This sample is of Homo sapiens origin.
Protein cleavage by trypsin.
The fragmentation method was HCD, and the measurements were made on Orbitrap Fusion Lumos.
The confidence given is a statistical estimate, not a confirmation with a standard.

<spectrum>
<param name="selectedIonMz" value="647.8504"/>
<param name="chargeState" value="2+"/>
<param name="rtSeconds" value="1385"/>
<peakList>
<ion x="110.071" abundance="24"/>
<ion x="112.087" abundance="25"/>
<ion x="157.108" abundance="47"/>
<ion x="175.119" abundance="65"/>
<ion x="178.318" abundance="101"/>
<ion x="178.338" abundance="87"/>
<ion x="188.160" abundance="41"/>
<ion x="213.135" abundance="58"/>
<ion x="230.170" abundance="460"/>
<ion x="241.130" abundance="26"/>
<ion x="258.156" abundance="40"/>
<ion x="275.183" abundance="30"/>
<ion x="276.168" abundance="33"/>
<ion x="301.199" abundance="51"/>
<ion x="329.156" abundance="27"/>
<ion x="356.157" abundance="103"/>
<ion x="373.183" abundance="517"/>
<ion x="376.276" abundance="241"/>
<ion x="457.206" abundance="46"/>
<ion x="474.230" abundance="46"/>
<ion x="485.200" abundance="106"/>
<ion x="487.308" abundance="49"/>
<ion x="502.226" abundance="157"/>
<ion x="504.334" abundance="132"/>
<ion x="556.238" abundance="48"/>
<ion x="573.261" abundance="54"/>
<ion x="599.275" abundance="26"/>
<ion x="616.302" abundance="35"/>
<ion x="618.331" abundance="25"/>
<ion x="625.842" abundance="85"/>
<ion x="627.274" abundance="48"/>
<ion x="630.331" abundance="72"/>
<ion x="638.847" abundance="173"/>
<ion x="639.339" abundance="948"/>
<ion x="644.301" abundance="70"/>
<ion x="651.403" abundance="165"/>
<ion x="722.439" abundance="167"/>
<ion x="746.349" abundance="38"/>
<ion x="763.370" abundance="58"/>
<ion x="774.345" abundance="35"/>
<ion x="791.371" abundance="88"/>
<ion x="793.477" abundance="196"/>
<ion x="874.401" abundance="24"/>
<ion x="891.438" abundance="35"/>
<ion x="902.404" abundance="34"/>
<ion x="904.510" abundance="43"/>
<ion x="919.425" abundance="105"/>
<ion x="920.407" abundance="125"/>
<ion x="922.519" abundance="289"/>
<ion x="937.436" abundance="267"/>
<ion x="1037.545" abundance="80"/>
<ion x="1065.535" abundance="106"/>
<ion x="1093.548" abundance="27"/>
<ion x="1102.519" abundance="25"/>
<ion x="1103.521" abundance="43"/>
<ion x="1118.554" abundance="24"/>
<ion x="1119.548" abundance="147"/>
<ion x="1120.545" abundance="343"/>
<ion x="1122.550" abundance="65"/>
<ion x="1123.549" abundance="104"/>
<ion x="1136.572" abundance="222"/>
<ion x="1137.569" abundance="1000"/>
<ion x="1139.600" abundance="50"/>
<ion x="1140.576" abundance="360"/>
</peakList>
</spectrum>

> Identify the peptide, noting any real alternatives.
RTDEAAFQK[TMT6plex] [99%]

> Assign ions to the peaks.
m/z 639.34: parent-NH3++
m/z 373.18: b3+
m/z 230.17: tag ion
m/z 922.52: y6+
m/z 376.28: y1+
m/z 793.48: y5+
m/z 638.85: parent-H2O++
m/z 722.44: y4+
m/z 651.40: y3+
m/z 502.23: b4+
m/z 504.33: y2+
m/z 485.20: b4-NH3+
m/z 919.43: b8+
m/z 356.16: b3-NH3+
m/z 791.37: b7+
m/z 1037.55: y7+
m/z 644.30: b6+
m/z 763.37: a7+
m/z 573.26: b5+
m/z 487.31: y2-NH3+
m/z 627.27: b6-NH3+
m/z 556.24: b5-NH3+
m/z 474.23: a4+
m/z 904.51: y6-H2O+
m/z 258.16: b2+
m/z 616.30: a6+
m/z 774.35: b7-NH3+
m/z 902.40: b8-NH3+
m/z 241.13: b2-NH3+
m/z 112.09: R-NH3 immonium

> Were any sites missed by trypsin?
missed=1; after R1.

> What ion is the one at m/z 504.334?
You are looking at y2+ at m/z 504.334, which corresponds to the last 2 residues (QK), charge 1+.

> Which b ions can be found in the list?
b2, b3, b4, b5, b6, b7 and b8.